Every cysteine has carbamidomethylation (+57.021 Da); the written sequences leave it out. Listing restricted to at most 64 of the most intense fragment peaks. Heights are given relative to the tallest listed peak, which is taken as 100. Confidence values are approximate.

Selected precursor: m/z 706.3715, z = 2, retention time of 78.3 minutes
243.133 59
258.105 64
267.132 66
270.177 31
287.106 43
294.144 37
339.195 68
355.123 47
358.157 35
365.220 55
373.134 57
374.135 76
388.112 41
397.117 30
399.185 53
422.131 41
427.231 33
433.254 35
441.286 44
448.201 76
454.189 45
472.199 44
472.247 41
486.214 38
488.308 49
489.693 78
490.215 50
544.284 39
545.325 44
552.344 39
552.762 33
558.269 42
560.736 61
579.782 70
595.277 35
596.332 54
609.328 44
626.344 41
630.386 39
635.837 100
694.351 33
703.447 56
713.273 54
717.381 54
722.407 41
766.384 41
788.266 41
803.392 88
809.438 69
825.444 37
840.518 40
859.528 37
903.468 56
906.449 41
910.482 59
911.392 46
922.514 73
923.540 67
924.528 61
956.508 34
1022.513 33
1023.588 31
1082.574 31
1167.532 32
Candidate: DSTSVLSILTM(ox)TK [probable, 90%]
Modifications: oxidation on M11; Elemental formula: C59H106N14O23S; Calculated mass: 1410.7276 Da; Precursor error: +0.6 ppm; Matched intensity: 15%; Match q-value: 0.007; Neutral mass: 1410.728 Da; Residues the ladder does not order: D1-V5, L9-K13
Peak annotations: 922.514 y8+, 809.438 y7+, 373.134 b4-H2O+, 596.332 y11-H2O++, 490.215 b5+, 609.328 y5+, 472.199 b5-H2O+, 545.325 y5-CH4SO+, 722.407 y6+

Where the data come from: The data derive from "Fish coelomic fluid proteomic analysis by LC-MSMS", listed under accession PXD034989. The digest was prepared with trypsin. Acquisition was done on timsTOF Pro.